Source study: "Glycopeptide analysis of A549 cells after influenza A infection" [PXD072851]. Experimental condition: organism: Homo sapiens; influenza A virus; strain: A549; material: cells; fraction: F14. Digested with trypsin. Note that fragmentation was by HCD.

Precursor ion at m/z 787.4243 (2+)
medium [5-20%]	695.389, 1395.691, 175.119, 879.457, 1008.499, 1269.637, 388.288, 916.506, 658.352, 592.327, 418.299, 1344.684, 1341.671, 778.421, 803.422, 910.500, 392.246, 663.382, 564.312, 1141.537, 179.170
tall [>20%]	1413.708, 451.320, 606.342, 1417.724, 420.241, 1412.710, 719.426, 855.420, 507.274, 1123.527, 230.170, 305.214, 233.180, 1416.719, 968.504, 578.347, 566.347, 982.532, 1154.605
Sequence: (tmtpro)-DSVIC(cam)EDK(tmtpro) (confidence 0.99)
Elemental formula: C54[13C]14H114N12[15N]4O23S
Calculated mass: 1572.8315 Da
Mass error: +1.6 ppm
Matched intensity: 52%
Cleavages seen: 7 of 7
From protein: Dystonin (DST, Q03001)
Residues: 396-403
Species: Homo sapiens
Neutral mass: 1572.834 Da
Residues the ladder does not order: none
Fragment annotation: 305.214 -> whole tag | 392.246 -> a1 | 420.241 -> b1 | 451.320 -> y1 | 507.274 -> b2 | 566.347 -> y2 | 578.347 -> a3 | 606.342 -> b3 | 695.389 -> y3 | 719.426 -> b4 | 778.421 -> precursor-18^2+ | 855.420 -> y4 | 879.457 -> b5 | 968.504 -> y5 | 1008.499 -> b6 | 1123.527 -> b7 | 1154.605 -> y7